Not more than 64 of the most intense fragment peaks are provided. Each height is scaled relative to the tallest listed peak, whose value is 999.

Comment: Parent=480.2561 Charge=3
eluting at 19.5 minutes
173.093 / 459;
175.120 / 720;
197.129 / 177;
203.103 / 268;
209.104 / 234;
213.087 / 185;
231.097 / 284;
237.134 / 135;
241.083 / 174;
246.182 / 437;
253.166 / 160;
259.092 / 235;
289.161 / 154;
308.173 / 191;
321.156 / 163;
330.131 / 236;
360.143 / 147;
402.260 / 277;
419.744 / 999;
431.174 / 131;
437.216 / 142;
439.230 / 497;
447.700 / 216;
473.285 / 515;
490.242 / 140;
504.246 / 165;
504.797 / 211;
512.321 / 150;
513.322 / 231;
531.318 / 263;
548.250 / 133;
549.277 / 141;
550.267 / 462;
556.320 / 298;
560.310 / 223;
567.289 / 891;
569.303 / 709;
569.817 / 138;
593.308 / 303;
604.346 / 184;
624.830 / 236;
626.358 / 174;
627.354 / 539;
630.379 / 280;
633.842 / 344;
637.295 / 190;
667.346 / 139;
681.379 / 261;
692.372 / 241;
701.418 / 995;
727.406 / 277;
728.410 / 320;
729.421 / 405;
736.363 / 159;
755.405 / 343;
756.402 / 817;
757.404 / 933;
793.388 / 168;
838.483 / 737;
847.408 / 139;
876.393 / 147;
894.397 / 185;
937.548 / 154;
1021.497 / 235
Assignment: ATEEAVHAVEGVVK
Match confidence: 0.99
Close rivals: nothing close
Modifications: none
Elemental formula: C62H103N17O22
Calculated mass: 1437.7464 Da
Error: +0.1 ppm
Bonds covered: 8 of 13
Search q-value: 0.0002
Measured neutral mass: 1437.746 Da
Ions assigned: y8²⁺ at 419.744; y7 at 701.418; y8 at 838.483; b2 at 173.093; y2 at 246.182; y12²⁺ at 633.842; y6 at 630.379; y5 at 531.318; y12-H2O²⁺ at 624.830; internal EEA at 330.131; y11-H2O²⁺ at 560.310; y10²⁺ at 504.797; internal AVH at 308.173; y9 at 937.548; internal TEE at 360.143; internal EAVH at 437.216; b4 at 431.174

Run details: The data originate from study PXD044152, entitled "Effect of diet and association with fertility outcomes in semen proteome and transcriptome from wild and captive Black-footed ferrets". Material from Mustela nigripes was analysed. Conditions of this sample: material: semen (pooled by diet group); method: C18 nanoLC 60 min, Orbitrap Exploris 480, data-dependent acquisition. Proteolysis: trypsin.